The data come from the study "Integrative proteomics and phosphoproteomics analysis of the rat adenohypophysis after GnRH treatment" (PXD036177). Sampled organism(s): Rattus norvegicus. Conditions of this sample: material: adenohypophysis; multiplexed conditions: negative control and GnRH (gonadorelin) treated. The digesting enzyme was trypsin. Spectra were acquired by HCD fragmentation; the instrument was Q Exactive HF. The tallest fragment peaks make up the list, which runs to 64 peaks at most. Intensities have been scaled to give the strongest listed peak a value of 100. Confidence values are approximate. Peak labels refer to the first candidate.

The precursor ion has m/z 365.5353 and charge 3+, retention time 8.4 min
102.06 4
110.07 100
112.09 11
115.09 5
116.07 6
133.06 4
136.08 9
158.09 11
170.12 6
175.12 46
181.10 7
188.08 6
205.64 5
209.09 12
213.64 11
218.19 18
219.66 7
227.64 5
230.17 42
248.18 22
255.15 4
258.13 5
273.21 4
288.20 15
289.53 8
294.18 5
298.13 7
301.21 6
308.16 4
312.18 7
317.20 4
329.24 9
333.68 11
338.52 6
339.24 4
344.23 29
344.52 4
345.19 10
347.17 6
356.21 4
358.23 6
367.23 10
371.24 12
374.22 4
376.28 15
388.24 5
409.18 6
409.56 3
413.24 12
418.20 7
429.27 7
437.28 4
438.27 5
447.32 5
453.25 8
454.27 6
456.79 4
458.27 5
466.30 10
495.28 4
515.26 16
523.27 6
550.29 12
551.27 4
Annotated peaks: 175.12 y1; 347.17 y3; 418.20 y4; 515.26 y5; 258.13 y5^2+; 329.24 b1; 466.30 b2; 158.09 y1-NH3; 110.07 imm(H); 112.09 imm(R-NH3); 230.17 tag ion
Peptide matches:
#1 [TMT6plex]-VHNPAGDR [confident]
Chemical formula: C43[13C]4H76N15[15N]O14
Theoretical neutral mass: 1093.5831 Da
Matched intensity: 39%
Bonds covered: 6 of 7
Neutral mass: 1093.584 Da